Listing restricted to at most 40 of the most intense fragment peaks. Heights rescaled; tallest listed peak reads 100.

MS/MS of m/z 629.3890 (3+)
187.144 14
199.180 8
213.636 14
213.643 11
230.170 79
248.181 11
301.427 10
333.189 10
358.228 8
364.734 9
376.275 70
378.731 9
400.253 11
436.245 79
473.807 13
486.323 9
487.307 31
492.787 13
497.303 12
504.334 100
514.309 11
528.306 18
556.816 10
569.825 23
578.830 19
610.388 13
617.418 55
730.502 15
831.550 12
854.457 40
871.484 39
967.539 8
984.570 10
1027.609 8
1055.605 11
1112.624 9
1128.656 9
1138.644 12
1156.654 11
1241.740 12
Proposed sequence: [+229.1629]-QRLEDLATLIQK[+229.1629] [99%]
Modifications: a TMT 6/10/11-plex tag on the N-terminus and a TMT 6/10/11-plex tag on K12
Calculated mass: 1885.1402 Da
Precursor mass error: +2.6 ppm
Share of listed intensity explained: 84%
Bonds covered: 9 of 11
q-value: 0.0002
Neutral mass: 1885.145 Da
Peak assignments: intact tag (230.170) | b_1 (358.228) | y_1 (376.275) | b_4++ (378.731) | b_5++ (436.245) | y_2-H2O (486.323) | y_2-NH3 (487.307) | b_6++ (492.787) | b_2-NH3 (497.303) | y_2 (504.334) | b_7++ (528.306) | b_8-H2O++ (569.825) | b_8++ (578.830) | b_3-NH3 (610.388) | y_3 (617.418) | y_4 (730.502) | y_5 (831.550) | b_5-NH3 (854.457) | b_5 (871.484) | b_6-NH3 (967.539) | b_6 (984.570) | a_7 (1027.609) | b_7 (1055.605) | a_8 (1128.656) | b_8-H2O (1138.644) | b_8 (1156.654) | y_9-H2O (1241.740)

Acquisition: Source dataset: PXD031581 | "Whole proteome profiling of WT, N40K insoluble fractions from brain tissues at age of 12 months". Origin (species): Mus musculus. Sample details: run type: fraction series; material: hippocampus; time: 12 months of age; extract: RIPA-insoluble fraction (8 M urea, 2% SDS); tmt mix: wild type and N40K transgenic; fraction: 25. Proteins were proteolysed with trypsin. Instrument = Q Exactive HF; fragmentation = HCD.